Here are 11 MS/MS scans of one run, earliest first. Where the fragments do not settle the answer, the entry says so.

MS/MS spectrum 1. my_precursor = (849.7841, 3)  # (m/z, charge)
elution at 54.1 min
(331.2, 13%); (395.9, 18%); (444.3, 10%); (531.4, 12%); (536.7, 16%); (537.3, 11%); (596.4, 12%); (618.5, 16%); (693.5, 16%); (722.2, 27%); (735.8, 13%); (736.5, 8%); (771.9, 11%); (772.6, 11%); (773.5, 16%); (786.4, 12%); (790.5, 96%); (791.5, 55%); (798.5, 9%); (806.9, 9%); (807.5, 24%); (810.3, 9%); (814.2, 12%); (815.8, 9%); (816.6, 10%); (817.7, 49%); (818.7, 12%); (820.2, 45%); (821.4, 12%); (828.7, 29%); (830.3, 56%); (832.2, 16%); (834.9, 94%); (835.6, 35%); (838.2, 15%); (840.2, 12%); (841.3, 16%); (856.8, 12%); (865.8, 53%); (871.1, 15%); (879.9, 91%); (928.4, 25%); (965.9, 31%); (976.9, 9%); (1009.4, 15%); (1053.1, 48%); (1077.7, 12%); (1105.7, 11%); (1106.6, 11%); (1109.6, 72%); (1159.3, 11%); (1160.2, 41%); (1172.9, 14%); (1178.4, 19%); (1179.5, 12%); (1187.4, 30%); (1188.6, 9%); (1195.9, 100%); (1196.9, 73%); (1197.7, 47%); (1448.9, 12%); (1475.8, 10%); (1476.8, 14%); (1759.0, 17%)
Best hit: unknown
Neutral mass: 2546.330 Da

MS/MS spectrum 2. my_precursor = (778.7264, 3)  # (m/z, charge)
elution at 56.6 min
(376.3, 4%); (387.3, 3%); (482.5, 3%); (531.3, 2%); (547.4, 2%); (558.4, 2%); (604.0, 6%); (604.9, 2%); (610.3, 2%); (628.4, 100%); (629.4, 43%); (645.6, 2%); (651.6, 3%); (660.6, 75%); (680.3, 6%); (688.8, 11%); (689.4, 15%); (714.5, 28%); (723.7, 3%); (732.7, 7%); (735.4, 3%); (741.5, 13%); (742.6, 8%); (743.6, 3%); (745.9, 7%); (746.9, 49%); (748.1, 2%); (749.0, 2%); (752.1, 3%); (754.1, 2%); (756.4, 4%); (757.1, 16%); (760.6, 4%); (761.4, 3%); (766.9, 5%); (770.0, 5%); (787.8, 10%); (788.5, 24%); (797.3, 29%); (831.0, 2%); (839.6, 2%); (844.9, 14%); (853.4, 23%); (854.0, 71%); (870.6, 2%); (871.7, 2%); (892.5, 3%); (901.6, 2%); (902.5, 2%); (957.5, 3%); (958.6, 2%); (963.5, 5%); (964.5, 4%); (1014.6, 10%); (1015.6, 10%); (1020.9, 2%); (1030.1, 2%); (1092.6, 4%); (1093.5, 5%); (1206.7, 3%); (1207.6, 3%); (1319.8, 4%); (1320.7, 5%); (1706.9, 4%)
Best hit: (+229.16)-QTSQM(+15.99)AAEN(+0.98)IGSELPPSATR (55%); or (+229.16)-QTSQM(+15.99)AAENIGSELPPSATR picked at isotope +1 (25%); or (+229.16)-Q(+0.98)TSQM(+15.99)AAENIGSELPPSATR (5%)
A deamidated peptide is hard to tell from a heavier isotope of the unmodified one.
Neutral mass: 2333.157 Da
Peak labels (top candidate):
mz,ion
531.3,y5
628.4,y6
741.5,y7
870.6,y8
957.5,y9
1014.6,y10
757.1,y15(2+)
831.0,y16(2+)
892.5,b6
963.5,b7
1092.6,b8
1207.6,b9
1320.7,b10
660.6,b10(2+)
689.4,b11(2+)
797.3,b13(2+)
1706.9,b14
854.0,b14(2+)
1030.1,b18(2+)
610.3,y6-H2O
853.4,y8-NH3
680.3,b11-H2O(2+)
788.5,b13-H2O(2+)
844.9,b14-H2O(2+)
629.4,y6 M+1
742.6,y7 M+1
964.5,b7 M+1

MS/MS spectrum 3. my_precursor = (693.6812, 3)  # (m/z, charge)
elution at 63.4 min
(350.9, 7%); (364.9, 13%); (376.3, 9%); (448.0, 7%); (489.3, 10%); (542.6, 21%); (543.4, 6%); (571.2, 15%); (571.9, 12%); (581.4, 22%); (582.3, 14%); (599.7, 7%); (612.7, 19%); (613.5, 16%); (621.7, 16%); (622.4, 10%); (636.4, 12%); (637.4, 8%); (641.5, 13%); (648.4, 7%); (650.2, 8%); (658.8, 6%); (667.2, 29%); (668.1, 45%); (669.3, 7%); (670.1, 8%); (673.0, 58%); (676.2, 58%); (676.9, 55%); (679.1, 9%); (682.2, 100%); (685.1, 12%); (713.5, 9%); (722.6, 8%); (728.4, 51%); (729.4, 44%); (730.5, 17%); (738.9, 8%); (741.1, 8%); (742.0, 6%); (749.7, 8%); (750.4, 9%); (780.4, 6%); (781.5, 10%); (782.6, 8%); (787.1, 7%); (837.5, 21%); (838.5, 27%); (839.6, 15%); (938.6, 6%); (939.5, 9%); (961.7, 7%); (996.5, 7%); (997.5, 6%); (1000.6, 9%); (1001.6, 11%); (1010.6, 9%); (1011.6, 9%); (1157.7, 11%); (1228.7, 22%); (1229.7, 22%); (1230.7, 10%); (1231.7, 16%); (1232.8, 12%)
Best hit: (+229.16)-VHDFPSGN(+0.98)GTGGSFSLNR (50%); or (+229.16)-VHDFPSGNGTGGSFSLNR picked at isotope +1 (40%)
A deamidated peptide is hard to tell from a heavier isotope of the unmodified one.
Neutral mass: 2078.022 Da
Peak labels (top candidate):
mz,ion
489.3,y4
636.4,y5
780.4,y7
837.5,y8
938.6,y9
676.2,y14(2+)
581.4,b3
728.4,b4
364.9,b4(2+)
571.2,b9(2+)
679.1,b12(2+)
722.6,b13(2+)
641.5,b11-H2O(2+)
713.5,b13-H2O(2+)
787.1,b14-H2O(2+)

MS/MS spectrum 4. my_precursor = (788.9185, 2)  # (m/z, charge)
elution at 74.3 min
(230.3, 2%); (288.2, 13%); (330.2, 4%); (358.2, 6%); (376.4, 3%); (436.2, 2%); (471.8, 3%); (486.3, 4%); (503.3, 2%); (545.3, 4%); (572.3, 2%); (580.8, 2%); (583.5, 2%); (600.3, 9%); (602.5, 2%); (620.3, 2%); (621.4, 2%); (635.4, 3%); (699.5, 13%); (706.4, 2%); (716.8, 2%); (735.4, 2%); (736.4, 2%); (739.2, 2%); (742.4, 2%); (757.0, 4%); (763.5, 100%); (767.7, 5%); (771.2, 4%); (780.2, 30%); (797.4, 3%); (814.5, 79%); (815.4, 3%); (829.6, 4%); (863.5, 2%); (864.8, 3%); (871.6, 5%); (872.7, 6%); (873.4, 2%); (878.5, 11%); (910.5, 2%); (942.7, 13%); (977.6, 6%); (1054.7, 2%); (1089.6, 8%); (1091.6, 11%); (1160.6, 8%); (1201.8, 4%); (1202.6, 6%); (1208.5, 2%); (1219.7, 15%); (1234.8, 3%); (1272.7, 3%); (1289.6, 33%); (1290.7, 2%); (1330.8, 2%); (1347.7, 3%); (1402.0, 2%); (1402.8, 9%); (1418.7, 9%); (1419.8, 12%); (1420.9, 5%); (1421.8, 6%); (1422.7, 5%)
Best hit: (+229.16)-QQNVN(+0.98)GAFAELR (99%)
Modifications: a TMT 6/10/11-plex tag on the N-terminus and deamidation on N5; Calculated monoisotopic mass: 1575.8208 Da; Share of listed intensity explained: 77%; Neutral mass: 1575.822 Da
Peak labels:
mz,ion
288.2,y2
635.4,y5
706.4,y6
763.5,y7
878.5,y8
977.6,y9
1091.6,y10
1219.7,y11
358.2,b1
486.3,b2
600.3,b3
699.5,b4
814.5,b5
871.6,b6
942.7,b7
1089.6,b8
1160.6,b9
1289.6,b10
1402.8,b11
1201.8,y11-H2O
1202.6,y11-NH3
583.5,b3-NH3
797.4,b5-NH3
1272.7,b10-NH3
330.2,a1
780.2,precursor-H2O(2+)
815.4,b5 M+1
1290.7,b10 M+1

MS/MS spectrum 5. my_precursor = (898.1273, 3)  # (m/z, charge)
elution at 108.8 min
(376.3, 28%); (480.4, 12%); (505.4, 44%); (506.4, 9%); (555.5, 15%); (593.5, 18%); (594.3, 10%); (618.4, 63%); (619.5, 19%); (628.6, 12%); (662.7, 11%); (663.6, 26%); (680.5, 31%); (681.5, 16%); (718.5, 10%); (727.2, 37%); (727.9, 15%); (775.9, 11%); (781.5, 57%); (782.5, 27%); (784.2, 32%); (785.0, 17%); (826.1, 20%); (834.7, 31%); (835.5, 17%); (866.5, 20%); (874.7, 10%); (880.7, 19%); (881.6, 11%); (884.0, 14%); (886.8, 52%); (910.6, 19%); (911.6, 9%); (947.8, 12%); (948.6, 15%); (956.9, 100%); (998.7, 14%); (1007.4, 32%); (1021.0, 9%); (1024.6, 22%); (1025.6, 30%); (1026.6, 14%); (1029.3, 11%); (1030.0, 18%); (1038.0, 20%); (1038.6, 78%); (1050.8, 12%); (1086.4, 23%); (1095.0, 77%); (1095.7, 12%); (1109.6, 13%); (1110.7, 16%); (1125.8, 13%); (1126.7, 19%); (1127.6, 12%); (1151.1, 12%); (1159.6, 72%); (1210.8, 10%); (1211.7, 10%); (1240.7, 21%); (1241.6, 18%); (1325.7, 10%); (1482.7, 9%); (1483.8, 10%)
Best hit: (+229.16)-LHISPSNMTN(+0.98)QNTNEYLEK(+229.16) (35%); or (+229.16)-LHISPSNMTNQN(+0.98)TNEYLEK(+229.16) (35%); or (+229.16)-LHISPSNMTNQNTN(+0.98)EYLEK(+229.16) (20%); or (+229.16)-LHISPSN(+0.98)MTNQNTNEYLEK(+229.16) (5%)
The fragments leave the site open.
Neutral mass: 2691.360 Da
Peak labels (top candidate):
mz,ion
376.3,y1
505.4,y2
618.4,y3
781.5,y4
910.6,y5
1024.6,y6
1482.7,y10
1007.4,y15(2+)
1050.8,y16(2+)
480.4,b2
593.5,b3
680.5,b4
1109.6,b8
555.5,b8(2+)
1210.8,b9
1325.7,b10
663.6,b10(2+)
727.2,b11(2+)
834.7,b13(2+)
956.9,b15(2+)
1038.0,b16(2+)
1095.0,b17(2+)
718.5,b11-H2O(2+)
826.1,b13-H2O(2+)
947.8,b15-H2O(2+)
784.2,y18(3+) or b12(2+)
506.4,y2 M+1
619.5,y3 M+1
681.5,b4 M+1
782.5,y4 M+1
911.6,y5 M+1
1483.8,y10 M+1

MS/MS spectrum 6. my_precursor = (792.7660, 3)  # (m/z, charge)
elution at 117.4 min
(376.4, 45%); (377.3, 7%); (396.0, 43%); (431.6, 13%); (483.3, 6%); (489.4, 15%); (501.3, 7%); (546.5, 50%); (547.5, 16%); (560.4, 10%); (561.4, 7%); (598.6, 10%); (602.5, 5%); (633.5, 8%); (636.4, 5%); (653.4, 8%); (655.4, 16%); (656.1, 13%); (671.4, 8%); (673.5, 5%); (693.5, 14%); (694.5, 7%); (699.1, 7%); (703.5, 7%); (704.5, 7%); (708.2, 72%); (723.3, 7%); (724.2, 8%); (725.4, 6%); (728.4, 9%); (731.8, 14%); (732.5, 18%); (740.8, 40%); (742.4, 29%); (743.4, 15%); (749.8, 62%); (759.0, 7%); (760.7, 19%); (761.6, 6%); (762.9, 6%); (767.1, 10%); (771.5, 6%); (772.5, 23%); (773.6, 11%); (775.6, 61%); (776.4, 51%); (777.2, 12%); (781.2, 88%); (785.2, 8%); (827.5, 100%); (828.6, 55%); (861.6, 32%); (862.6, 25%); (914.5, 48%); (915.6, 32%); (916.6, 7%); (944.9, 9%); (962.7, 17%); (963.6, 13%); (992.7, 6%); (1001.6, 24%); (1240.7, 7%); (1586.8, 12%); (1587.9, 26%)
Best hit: (+229.16)-ENSPAVSPTTNSTAPFGLK(+229.16) (99%)
Modifications: a TMT 6/10/11-plex tag on the N-terminus and a TMT 6/10/11-plex tag on K19; Calculated monoisotopic mass: 2375.2738 Da; Share of listed intensity explained: 61%; Neutral mass: 2375.276 Da
Peak labels:
mz,ion
376.4,y1
489.4,y2
546.5,y3
693.5,y4
396.0,y5(2+)
861.6,y6
431.6,y6(2+)
962.7,y7
731.8,y12(2+)
775.6,y13(2+)
560.4,b3
728.4,b5
827.5,b6
914.5,b7
708.2,b12(2+)
1586.8,b14
944.9,b17(2+)
772.5,y5-H2O
598.6,b10-H2O(2+)
655.4,b11-H2O(2+)
699.1,b12-H2O(2+)
749.8,b13-H2O(2+)
785.2,b14-H2O(2+)
377.3,y1 M+1
547.5,y3 M+1
694.5,y4 M+1
828.6,b6 M+1
915.6,b7 M+1
963.6,y7 M+1

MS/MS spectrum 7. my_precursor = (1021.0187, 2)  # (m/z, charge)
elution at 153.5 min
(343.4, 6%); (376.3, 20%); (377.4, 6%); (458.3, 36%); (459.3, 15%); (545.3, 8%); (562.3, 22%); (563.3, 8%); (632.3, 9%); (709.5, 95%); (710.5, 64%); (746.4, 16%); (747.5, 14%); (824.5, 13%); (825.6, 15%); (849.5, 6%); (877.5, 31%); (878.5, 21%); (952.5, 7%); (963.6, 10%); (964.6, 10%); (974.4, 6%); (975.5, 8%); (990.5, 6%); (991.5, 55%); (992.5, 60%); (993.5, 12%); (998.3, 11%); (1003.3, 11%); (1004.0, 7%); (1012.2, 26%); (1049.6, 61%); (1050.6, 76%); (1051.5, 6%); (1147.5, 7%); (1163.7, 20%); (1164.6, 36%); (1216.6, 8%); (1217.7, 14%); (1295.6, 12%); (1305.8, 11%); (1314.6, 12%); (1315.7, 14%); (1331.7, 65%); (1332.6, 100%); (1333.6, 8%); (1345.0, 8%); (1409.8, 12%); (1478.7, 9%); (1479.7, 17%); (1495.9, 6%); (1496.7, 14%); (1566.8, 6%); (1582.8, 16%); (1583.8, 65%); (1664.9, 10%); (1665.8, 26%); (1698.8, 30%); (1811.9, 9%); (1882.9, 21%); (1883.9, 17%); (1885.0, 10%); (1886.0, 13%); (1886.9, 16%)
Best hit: (+229.16)-IDSSNMN(+0.98)PQDFWK(+229.16) (75%); or (+229.16)-IDSSNMNPQDFWK(+229.16) picked at isotope +1 (10%)
A deamidated peptide is hard to tell from a heavier isotope of the unmodified one.
Neutral mass: 2040.023 Da
Peak labels (top candidate):
mz,ion
376.3,y1
562.3,y2
709.5,y3
824.5,y4
952.5,y5
1049.6,y6
1164.6,y7
1295.6,y8
1409.8,y9
1496.7,y10
1583.8,y11
1698.8,y12
343.4,b1
458.3,b2
545.3,b3
632.3,b4
746.4,b5
877.5,b6
992.5,b7
1217.7,b9
1332.6,b10
1479.7,b11
1665.8,b12
1147.5,y7-NH3
1478.7,y10-H2O
1566.8,y11-NH3
974.4,b7-H2O
975.5,b7-NH3
1314.6,b10-H2O
849.5,a6
1012.2,precursor-H2O(2+)
377.4,y1 M+1
459.3,b2 M+1
563.3,y2 M+1
878.5,b6 M+1
993.5,b7 M+1
1333.6,b10 M+1

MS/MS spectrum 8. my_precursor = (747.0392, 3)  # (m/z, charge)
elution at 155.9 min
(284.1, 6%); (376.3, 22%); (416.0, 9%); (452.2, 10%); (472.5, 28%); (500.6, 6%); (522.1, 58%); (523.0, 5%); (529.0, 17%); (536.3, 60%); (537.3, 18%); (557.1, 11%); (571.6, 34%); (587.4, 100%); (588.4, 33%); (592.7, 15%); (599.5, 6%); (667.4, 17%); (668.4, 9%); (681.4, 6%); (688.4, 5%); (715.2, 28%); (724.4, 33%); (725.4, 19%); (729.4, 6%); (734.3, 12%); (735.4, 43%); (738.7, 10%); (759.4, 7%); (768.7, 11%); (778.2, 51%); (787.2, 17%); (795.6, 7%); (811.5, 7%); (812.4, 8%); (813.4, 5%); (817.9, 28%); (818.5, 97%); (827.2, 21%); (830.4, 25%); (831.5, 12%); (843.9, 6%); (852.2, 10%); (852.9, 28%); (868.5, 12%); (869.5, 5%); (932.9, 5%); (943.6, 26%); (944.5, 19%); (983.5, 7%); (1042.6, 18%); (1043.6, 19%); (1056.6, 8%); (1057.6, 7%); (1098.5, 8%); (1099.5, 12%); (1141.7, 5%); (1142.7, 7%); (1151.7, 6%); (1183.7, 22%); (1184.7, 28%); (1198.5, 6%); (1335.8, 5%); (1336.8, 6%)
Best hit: (+229.16)-DDDIAALVVDN(+0.98)GSGMC(+57.02)K(+229.16) (95%)
Modifications: a TMT 6/10/11-plex tag on the N-terminus, deamidation on N11, carbamidomethylation on C16 and a TMT 6/10/11-plex tag on K17; Calculated monoisotopic mass: 2238.0914 Da; Share of listed intensity explained: 48%; Neutral mass: 2238.096 Da
Peak labels:
mz,ion
376.3,y1
536.3,y2
667.4,y3
724.4,y4
811.5,y5
868.5,y6
983.5,y7
1098.5,y8
599.5,y9(2+)
688.4,b4
759.4,b5
830.4,b6
416.0,b6(2+)
943.6,b7
472.5,b7(2+)
1042.6,b8
522.1,b8(2+)
1141.7,b9
571.6,b9(2+)
715.2,b12(2+)
787.2,b14(2+)
812.4,b6-H2O
778.2,b14-H2O(2+)
537.3,y2 M+1
668.4,y3 M+1
725.4,y4 M+1
813.4,b6-H2O M+1
831.5,b6 M+1
869.5,y6 M+1
944.5,b7 M+1

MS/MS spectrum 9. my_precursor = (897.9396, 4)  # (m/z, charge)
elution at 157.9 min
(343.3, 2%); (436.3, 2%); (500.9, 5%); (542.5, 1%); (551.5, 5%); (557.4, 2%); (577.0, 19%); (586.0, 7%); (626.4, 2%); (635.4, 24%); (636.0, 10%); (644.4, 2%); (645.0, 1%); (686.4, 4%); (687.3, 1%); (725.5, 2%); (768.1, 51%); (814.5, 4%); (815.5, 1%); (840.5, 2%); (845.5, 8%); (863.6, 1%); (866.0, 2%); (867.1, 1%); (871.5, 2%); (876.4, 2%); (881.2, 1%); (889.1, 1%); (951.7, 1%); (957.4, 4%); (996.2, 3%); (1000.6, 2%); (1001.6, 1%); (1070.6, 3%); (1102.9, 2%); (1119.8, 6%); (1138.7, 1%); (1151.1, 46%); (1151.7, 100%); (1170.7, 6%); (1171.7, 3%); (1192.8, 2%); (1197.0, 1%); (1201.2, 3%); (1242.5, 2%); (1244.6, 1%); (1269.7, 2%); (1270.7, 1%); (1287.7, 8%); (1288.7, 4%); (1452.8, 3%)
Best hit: (+229.16)-VEVEQGETSVPPGSALVGPSC(+57.02)VMDDFRDPQR picked at isotope +1 (90%)
Modifications: a TMT 6/10/11-plex tag on the N-terminus and carbamidomethylation on C21; Calculated monoisotopic mass: 3586.7235 Da; Share of listed intensity explained: 45%; Neutral mass: 3587.729 Da (M+1 peak)
Peak labels:
mz,ion
1151.1,y21(2+)
768.1,y21(3+)
686.4,b4
814.5,b5
436.3,b6(2+)
1000.6,b7
500.9,b7(2+)
1287.7,b10
644.4,b10(2+)
1170.7,b9-H2O
1269.7,b10-H2O
635.4,b10-H2O(2+)
687.3,b4 M+1
815.5,b5 M+1
1001.6,b7 M+1
1270.7,b10-H2O M+1
1288.7,b10 M+1

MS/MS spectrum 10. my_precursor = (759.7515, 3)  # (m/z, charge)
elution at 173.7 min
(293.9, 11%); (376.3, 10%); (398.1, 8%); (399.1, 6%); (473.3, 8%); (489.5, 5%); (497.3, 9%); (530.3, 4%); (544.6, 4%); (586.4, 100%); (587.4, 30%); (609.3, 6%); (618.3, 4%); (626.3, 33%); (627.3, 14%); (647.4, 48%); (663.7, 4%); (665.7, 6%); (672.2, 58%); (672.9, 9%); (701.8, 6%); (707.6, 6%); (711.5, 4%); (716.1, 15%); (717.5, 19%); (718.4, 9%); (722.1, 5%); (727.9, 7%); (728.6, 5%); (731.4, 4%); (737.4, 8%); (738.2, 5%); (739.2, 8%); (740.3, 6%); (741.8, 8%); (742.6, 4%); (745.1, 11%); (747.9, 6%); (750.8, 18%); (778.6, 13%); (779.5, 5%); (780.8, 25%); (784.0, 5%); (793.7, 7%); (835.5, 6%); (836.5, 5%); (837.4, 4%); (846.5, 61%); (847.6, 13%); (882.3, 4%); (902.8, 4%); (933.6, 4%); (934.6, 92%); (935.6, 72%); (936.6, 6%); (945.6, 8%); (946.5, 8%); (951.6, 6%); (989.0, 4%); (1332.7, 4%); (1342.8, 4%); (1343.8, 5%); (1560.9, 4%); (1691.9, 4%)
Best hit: (+229.16)-SNSFIGVPN(+0.98)GEVEMPLK(+229.16) (85%)
Modifications: a TMT 6/10/11-plex tag on the N-terminus, deamidation on N9 and a TMT 6/10/11-plex tag on K17; Calculated monoisotopic mass: 2276.2128 Da; Share of listed intensity explained: 65%; Neutral mass: 2276.233 Da
Peak labels:
mz,ion
376.3,y1
489.5,y2
586.4,y3
293.9,y3(2+)
717.5,y4
846.5,y5
945.6,y6
473.3,y6(2+)
1343.8,y10
672.2,y10(2+)
722.1,y11(2+)
750.8,y12(2+)
778.6,b5
835.5,b6
934.6,b7
1332.7,b11
716.1,b12(2+)
1560.9,b13
780.8,b13(2+)
1691.9,b14
951.6,b16(2+)
647.4,b4-H2O
587.4,y3 M+1
718.4,y4 M+1
779.5,b5 M+1
847.6,y5 M+1

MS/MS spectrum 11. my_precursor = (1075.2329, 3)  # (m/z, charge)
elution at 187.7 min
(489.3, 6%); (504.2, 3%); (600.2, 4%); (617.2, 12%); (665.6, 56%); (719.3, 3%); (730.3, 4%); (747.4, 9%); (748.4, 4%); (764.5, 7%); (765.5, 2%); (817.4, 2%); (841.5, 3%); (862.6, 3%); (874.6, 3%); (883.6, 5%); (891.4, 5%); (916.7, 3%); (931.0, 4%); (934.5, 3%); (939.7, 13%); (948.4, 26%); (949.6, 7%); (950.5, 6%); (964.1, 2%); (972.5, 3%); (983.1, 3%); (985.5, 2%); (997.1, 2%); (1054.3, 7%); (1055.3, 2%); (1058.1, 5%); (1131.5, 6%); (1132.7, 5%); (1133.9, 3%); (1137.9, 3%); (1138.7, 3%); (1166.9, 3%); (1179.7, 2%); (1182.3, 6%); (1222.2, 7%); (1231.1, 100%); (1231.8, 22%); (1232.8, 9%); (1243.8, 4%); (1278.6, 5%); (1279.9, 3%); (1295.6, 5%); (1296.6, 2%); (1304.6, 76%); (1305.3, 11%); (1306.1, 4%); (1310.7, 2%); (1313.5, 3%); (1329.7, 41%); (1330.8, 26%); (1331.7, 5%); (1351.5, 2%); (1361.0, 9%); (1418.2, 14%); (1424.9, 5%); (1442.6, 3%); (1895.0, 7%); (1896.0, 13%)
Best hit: NFQNIFPPSATLHLSNIPPSVSEEDLK(+229.16) (99%)
Modifications: a TMT 6/10/11-plex tag on K27; Calculated monoisotopic mass: 3222.6764 Da; Share of listed intensity explained: 62%; Neutral mass: 3222.677 Da
Peak labels:
mz,ion
489.3,y2
862.6,y5
1329.7,y10
665.6,y10(2+)
1133.9,y19(2+)
1231.1,y21(2+)
1304.6,y22(2+)
1361.0,y23(2+)
1418.2,y24(2+)
504.2,b4
617.2,b5
764.5,b6
891.4,b16(2+)
1895.0,b17
948.4,b17(2+)
1310.7,b24(2+)
600.2,b5-NH3
747.4,b6-NH3
748.4,b6-NH3 M+1
765.5,b6 M+1

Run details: Derived from Homo sapiens. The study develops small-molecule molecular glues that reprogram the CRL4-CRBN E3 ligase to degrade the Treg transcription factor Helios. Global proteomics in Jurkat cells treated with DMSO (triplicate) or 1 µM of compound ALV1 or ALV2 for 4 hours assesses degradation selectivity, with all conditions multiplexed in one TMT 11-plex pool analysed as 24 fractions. Experimental condition: run type: fraction series; strain: Jurkat; material: cells; health: T-cell acute lymphoblastic leukemia cell line; time: 4 hours; tmt channels: vehicle (DMSO) x3, ALV1 1 µM, ALV2 1 µM; fraction: 15. enzyme=trypsin. Setup: Orbitrap Fusion Lumos, CID. Fragment m/z values are accurate only to about 0.5.